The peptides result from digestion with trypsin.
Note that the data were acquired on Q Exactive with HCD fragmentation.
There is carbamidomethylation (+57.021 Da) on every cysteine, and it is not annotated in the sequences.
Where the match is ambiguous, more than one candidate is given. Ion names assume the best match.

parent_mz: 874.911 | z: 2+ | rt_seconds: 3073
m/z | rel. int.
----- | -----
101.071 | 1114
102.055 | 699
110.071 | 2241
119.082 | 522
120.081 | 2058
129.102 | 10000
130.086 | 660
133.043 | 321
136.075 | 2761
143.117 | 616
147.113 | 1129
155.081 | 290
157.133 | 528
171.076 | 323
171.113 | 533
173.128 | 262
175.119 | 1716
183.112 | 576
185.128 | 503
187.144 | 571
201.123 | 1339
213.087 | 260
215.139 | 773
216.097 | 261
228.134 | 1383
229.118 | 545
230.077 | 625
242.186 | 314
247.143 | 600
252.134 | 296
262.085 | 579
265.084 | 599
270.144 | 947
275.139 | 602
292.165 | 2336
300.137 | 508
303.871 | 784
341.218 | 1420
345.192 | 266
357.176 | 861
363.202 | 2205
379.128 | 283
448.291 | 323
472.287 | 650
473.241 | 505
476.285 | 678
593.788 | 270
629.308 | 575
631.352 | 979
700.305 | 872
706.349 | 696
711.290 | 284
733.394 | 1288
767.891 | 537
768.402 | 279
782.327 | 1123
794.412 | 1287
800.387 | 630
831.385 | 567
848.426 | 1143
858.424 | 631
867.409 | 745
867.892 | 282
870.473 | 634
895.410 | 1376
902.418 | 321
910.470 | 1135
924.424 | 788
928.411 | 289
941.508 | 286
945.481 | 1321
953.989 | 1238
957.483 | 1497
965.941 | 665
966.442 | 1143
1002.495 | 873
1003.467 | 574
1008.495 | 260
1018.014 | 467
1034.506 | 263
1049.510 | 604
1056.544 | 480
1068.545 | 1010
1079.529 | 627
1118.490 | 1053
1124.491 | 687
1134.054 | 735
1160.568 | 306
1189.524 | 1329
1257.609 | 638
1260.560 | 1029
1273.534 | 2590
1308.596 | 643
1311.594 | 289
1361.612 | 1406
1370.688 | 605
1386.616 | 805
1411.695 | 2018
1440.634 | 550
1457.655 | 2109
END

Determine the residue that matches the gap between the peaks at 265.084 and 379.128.
Gap: 114.044 | Match: asparagine (N) | Residue mass: 114.043

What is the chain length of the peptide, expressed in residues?
It has 15 residues.

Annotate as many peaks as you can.
102.055 = immonium E, 110.071 = immonium H, 136.075 = immonium Y, 265.084 = y2, 275.139 = b2-NH3, 292.165 = b2, 345.192 = b3-H2O, 363.202 = b3, 379.128 = y3, 448.291 = a4, 476.285 = b4, 593.788 = b10^2, 629.308 = b11^2, 700.305 = y6, 800.387 = b14^2, 928.411 = y8, 1049.510 = b9, 1257.609 = b11, 1273.534 = y11, 1370.688 = b12, 1386.616 = y12, 1440.634 = y13-NH3, 1457.655 = y13

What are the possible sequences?
YKAISEELDHALNDM
Conf.: 0.99